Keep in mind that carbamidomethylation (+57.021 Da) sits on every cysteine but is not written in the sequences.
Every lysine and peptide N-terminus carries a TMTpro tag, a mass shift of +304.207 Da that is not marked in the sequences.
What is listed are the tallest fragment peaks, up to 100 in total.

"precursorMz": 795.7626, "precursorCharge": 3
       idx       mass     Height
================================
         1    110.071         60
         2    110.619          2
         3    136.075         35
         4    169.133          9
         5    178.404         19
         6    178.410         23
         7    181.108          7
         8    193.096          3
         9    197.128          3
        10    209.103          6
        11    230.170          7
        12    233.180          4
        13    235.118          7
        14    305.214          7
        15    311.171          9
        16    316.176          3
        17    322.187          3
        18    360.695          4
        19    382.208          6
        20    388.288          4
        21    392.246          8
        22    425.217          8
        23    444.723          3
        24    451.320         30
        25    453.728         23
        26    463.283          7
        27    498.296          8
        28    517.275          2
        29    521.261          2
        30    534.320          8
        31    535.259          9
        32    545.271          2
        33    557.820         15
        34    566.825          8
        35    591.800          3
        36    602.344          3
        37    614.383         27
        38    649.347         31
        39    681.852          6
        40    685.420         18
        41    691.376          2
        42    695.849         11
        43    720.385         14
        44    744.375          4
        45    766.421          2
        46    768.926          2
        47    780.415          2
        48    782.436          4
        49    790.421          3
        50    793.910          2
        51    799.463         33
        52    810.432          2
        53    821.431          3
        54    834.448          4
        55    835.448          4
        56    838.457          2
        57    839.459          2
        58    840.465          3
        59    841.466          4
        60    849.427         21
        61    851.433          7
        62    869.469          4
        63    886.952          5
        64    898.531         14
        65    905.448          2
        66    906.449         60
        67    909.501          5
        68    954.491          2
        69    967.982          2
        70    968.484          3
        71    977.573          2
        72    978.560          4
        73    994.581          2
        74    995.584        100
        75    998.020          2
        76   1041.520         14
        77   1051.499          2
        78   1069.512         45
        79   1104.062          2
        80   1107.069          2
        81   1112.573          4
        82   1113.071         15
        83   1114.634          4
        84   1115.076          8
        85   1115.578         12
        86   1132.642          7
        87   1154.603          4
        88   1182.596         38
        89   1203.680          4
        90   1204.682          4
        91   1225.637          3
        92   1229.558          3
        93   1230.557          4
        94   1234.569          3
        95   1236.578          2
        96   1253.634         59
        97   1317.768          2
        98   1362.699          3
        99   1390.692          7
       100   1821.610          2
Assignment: SAADAEGYLAHPVNAYK (high)
Share of listed intensity explained: 74% | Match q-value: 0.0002 | Protein: Prolyl 4-hydroxylase subunit alpha-2 (P4HA2, O15460) | Protein positions: 72-88 | Measured neutral mass: 2384.266 Da
Peak assignments:
110.071	imm. H
136.075	imm. Y
169.133	internal PV-CO
181.108	internal AH-CO
197.128	internal PV
209.103	internal AH
235.118	internal HP
305.214	intact tag
311.171	internal PVN
322.187	internal LAH
382.208	internal PVNA
392.246	b1
451.320	y1
463.283	b2
498.296	y6²⁺
534.320	b3
545.271	internal PVNAY
566.825	y7²⁺
602.344	y8²⁺
614.383	y2
649.347	b4
685.420	y3
695.849	b11²⁺
720.385	b5
744.375	b12²⁺
768.926	y11²⁺
782.436	y4-NH3
793.910	b13²⁺
799.463	y4
821.431	a6
849.427	b6
898.531	y5
906.449	b7
967.982	b16²⁺
968.484	b16²⁺ 13C
978.560	y6-NH3
995.584	y6
1041.520	a8
1051.499	b8-H2O
1069.512	b8
1132.642	y7
1154.603	a9
1182.596	b9
1203.680	y8
1204.682	y8 13C
1225.637	a10
1253.634	b10
1362.699	a11
1390.692	b11

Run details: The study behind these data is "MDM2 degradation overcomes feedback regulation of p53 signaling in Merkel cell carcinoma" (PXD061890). Species of origin: Homo sapiens. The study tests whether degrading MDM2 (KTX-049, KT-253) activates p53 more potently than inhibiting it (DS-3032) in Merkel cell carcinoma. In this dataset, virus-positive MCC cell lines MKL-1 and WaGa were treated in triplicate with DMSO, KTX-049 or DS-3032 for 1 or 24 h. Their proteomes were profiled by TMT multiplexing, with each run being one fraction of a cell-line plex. Digestion enzyme: trypsin. Mass spectrometer Orbitrap Fusion Lumos, fragmentation HCD.